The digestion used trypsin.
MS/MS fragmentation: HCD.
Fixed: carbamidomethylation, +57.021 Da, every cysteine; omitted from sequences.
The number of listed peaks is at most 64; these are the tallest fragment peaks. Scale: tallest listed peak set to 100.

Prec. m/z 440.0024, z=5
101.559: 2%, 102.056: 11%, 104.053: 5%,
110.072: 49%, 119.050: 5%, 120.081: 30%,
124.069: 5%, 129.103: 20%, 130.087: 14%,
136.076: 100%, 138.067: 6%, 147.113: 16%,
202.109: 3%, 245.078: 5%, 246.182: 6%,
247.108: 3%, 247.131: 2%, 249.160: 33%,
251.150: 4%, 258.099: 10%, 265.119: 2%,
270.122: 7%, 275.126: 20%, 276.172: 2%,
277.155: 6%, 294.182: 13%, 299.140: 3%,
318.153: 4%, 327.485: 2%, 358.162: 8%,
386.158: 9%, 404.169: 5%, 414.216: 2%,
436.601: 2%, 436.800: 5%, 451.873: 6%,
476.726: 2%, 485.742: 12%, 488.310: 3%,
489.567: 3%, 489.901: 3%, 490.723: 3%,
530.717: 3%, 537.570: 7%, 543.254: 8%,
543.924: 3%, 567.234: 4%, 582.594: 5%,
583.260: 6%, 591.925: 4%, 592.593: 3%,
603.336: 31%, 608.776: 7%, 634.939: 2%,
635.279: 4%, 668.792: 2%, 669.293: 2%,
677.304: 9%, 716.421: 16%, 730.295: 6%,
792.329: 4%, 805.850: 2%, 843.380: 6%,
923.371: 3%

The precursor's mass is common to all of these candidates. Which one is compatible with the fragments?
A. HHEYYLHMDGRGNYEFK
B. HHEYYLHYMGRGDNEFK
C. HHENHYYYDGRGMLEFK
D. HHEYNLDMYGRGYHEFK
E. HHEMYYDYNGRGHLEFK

Answer: A
b and y ion matches: 21 for A, 17 for B, 7 for C, 9 for D and 7 for E.

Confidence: confident, 99%
Matched peaks:
147.113	y1 +K
294.182	y2 +F
485.742	y8++
543.254	y9++ +D
608.776	y10++ +M
677.304	y11++ +H
451.873	y11+++
489.567	y12+++ +L
543.924	y13+++ +Y
275.126	b2 +HH
138.067	b2++
404.169	b3 +E
567.234	b4 +Y
730.295	b5 +Y
843.380	b6 +L
490.723	b7++ +H
327.485	b7+++
805.850	b13++
537.570	b13+++
591.925	b14+++ +Y
634.939	b15+++ +E
129.103	y1-H2O
130.087	y1-NH3
276.172	y2-H2O
277.155	y2-NH3
668.792	y11-NH3++
386.158	b3-H2O
247.131	a2
251.150	internal LH
414.216	internal YLH
102.056	immonium E
104.053	immonium M
110.072	immonium H
120.081	immonium F
136.076	immonium Y
489.901	y12+++ isotope
635.279	b15+++ isotope
669.293	y11-NH3++ isotope